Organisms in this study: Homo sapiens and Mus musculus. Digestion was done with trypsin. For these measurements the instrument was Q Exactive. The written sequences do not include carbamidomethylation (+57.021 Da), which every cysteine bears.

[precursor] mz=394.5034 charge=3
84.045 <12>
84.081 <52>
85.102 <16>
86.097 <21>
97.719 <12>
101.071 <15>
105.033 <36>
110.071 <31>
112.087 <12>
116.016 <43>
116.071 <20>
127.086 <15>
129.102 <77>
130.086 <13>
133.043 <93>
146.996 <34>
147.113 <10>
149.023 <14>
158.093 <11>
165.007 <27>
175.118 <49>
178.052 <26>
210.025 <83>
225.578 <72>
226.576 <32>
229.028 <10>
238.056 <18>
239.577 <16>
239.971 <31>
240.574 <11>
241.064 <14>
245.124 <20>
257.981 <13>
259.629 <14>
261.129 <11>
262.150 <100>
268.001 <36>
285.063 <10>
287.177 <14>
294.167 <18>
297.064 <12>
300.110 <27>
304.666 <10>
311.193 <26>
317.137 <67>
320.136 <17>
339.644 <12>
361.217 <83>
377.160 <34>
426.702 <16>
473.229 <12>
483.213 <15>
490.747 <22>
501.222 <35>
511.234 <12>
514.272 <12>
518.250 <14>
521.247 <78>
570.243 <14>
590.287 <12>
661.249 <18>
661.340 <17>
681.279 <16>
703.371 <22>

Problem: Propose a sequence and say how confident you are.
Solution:
1. CRPSCCVSR [0.99]

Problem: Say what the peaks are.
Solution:
mz,ion
175.118,y(1)
262.150,y(2)
361.217,y(3)
521.247,y(4)
261.129,y(4)(2+)
681.279,y(5)
511.234,y(8)(2+)
317.137,b(2)
501.222,b(4)
661.249,b(5)
158.093,y(1)-NH3
245.124,y(2)-NH3
300.110,b(2)-NH3
483.213,b(4)-H2O
133.043,a(1)
473.229,a(4)
112.087,imm(R-NH3)